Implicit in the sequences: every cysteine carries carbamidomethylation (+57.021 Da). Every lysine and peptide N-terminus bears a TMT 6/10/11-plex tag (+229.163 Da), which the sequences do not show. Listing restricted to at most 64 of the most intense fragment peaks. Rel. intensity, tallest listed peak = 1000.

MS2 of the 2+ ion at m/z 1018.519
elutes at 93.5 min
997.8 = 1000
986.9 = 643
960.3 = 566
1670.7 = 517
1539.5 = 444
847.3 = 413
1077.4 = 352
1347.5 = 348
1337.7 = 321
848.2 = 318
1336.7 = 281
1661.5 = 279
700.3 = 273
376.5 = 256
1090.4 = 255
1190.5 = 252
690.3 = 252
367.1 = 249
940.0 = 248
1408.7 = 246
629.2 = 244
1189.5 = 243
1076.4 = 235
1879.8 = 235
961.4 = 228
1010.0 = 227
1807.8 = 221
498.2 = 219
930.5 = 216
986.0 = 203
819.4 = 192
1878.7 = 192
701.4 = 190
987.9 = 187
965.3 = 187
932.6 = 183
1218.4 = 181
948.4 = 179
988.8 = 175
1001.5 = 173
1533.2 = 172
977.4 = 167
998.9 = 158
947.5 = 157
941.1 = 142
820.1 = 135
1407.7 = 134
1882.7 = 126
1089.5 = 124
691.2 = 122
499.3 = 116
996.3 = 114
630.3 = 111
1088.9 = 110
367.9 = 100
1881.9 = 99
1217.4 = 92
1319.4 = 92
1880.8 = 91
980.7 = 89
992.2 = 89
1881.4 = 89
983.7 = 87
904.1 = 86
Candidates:
- HMMAFIEQEANEK (99%)
Monoisotopic mass: 2035.0273 Da
Backbone bonds with an ion: 9 of 12
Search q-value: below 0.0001
Stretches of unproven order: A10-K13
Explained peaks:
367.1  b1
498.2  b2
629.2  b3
630.3  b3 iso1
690.3  y4
691.2  y4 iso1
700.3  b4
819.4  y5
847.3  b5
947.5  y6
960.3  b6
961.4  b6 iso1
1076.4  y7
1089.5  b7
1189.5  y8
1217.4  b8
1336.7  y9
1407.7  y10

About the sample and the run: Sample: Mus musculus. The sample: strain: C57BL/6J background; material: hippocampus; time: postnatal day 20; extract: total proteome (phospho-enrichment flow-through), high-pH reversed-phase fraction; tmt mix: 5 control and 5 Ndr1/2 double knockout hippocampi; fraction: high-pH fraction 4. The digestion used trypsin. MS2 spectra: CID, acquired on Orbitrap Eclipse. Expect fragment mass errors of up to 0.5 m/z.